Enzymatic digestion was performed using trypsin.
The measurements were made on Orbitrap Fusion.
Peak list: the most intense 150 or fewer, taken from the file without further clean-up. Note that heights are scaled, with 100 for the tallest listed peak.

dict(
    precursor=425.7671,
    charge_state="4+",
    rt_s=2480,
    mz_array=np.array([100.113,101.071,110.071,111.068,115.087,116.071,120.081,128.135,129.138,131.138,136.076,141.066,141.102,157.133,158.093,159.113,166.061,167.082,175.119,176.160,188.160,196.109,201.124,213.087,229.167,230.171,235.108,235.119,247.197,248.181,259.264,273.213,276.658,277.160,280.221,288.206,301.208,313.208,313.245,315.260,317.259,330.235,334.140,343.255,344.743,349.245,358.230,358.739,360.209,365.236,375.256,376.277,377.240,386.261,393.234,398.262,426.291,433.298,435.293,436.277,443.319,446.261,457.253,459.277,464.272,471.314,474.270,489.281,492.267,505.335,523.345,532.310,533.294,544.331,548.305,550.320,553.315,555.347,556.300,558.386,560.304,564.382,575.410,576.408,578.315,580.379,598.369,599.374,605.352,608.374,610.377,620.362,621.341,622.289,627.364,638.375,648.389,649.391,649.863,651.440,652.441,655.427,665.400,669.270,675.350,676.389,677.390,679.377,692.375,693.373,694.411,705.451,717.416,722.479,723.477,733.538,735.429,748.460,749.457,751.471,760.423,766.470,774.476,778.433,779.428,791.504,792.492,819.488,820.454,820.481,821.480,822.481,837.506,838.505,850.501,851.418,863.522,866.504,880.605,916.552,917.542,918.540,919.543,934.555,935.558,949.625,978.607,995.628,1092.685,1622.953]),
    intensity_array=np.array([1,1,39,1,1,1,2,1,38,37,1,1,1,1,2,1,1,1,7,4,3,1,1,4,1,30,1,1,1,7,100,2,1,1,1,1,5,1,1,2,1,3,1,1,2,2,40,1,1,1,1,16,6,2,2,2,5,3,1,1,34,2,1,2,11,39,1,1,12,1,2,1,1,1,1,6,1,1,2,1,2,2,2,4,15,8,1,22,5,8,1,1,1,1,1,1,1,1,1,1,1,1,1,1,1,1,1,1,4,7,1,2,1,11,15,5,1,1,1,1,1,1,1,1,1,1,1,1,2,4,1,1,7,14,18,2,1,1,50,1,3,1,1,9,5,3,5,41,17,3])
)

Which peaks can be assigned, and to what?
- y1, 376.277
- y2, 733.538
- y3, 880.605
- y4, 995.628
- y5, 1092.685
- b1, 301.208
- b2, 358.230
- b3, 471.314
- b4, 608.374
- b6, 820.454
- y4-NH3, 978.607
- a1, 273.213
- a2, 330.235
- a3, 443.319
- a4, 580.379
- internal PN(deam), 213.087
- internal HP, 235.119
- internal FK(tmt), 505.335
- internal N(deam)FK(tmt), 620.362
- internal PN(deam)FK(tmt), 717.416
- Imm-H, 110.071
- Imm-F, 120.081
- tag ion, 230.171
- reporter ion, 128.135
- reporter ion, 129.138
- reporter ion, 131.138

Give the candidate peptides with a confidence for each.
(tmt)-AGIHPN(deam)FK(tmt)K(tmt) (confident)

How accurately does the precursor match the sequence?
m/z calculated: 425.7670. Resulting error: +0.2 ppm.